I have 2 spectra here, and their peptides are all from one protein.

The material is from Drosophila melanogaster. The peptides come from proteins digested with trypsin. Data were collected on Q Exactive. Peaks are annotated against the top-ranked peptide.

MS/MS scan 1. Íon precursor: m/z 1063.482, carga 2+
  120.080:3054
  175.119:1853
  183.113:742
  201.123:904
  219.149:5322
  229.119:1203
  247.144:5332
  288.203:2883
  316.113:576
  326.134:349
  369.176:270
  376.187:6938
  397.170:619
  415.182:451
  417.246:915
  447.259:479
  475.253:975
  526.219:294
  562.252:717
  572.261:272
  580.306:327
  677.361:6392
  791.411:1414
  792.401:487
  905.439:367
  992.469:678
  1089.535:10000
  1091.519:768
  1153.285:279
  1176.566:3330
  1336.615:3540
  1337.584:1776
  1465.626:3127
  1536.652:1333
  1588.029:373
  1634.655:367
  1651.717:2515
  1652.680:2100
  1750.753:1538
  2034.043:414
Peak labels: 175.12 [y1 +R], 288.20 [y2 +I], 417.25 [y3 +E], 580.31 [y4 +Y], 677.36 [y5 +P], 791.41 [y6 +N], 905.44 [y7 +N], 992.47 [y8 +S], 1089.54 [y9 +P], 1176.57 [y10 +S], 1336.62 [y11 +C(+57.02)], 1465.63 [y12 +E], 1536.65 [y13 +A], 1651.72 [y14 +N(+0.98)], 1750.75 [y15 +V], 247.14 [b2 +FV], 376.19 [b3 +E], 475.25 [b4 +V], 1634.66 [y14-17], 572.26 [b5-18], 219.15 [a2], 447.26 [a4], 201.12 [internal VE-28], 229.12 [internal VE], 316.11 [internal N(+0.98)AE], 415.18 [internal EVN(+0.98)A], 120.08 [imm(F)]
Putative IDs:
* FVEVN(+0.98)AEC(+57.02)SPSNNPYEIR, confident

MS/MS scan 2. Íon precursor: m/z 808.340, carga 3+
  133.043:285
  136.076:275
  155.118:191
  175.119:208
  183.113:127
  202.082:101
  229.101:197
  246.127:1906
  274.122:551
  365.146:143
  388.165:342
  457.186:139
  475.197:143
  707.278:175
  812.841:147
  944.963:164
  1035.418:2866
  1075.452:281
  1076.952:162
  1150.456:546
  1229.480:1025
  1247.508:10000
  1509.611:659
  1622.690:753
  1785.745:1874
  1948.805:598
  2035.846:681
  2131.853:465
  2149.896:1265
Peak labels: 175.12 [y1 +R], 707.28 [y5], 1150.46 [y9], 1247.51 [y10 +P], 1509.61 [y12 +FD], 1622.69 [y13 +I], 1785.75 [y14 +Y], 1948.81 [y15 +Y], 2035.85 [y16 +S], 2149.90 [y17 +N], 1075.45 [y17^2+], 274.12 [b2 +C(+57.02)L], 388.17 [b3 +N], 475.20 [b4 +S], 457.19 [b4-18], 133.04 [a1], 246.13 [a2], 202.08 [internal NS], 365.15 [internal NSY], 136.08 [imm(Y)]
Putative IDs:
* C(+57.02)LNSYYIFDPN(+0.98)GRDENC(+57.02)ER, confident

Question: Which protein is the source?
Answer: MIP05510p (CG12973, Q9VP43).